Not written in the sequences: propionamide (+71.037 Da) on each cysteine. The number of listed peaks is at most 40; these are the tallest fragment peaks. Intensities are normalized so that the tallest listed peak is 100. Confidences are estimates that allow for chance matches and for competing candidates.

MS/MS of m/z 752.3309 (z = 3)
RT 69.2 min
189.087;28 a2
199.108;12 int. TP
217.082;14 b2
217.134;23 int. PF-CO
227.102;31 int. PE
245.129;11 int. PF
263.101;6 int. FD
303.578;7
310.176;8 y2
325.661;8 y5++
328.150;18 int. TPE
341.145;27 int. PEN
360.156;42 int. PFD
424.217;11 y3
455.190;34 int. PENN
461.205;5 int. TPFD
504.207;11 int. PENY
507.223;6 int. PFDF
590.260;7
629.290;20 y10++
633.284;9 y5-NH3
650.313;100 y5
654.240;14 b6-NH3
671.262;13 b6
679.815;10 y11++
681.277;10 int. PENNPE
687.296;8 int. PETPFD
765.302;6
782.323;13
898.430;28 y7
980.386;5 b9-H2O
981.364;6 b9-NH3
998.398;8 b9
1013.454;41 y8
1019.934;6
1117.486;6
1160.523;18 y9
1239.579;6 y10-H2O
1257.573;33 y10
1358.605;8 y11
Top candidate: DTPENNPETPFDFTPENYK
Confidence: 0.99
Modified residues: none | Elemental formula: C100H139N23O37 | Precursor mass error: +0.3 ppm | Matched intensity: 93% | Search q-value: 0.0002 | Source protein: NADH dehydrogenase [ubiquinone] flavoprotein 2, mitochondrial (NDUFV2, P04394) | Protein positions: 43-61 | Organism: Bos taurus | Stretches of unproven order: D1-T2, P3-N6, P7-E8, F13-T14, P15-E16, Y18-K19

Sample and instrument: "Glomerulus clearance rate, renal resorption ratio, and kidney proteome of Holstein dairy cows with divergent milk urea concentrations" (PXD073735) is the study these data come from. The specimen is from Bos taurus. Conditions of this sample: strain: German Holstein; material: kidney cortex and medulla; medium: total mixed ration, 15% crude protein. Protein cleavage by trypsin. The mass spectrometer was Q Exactive HF.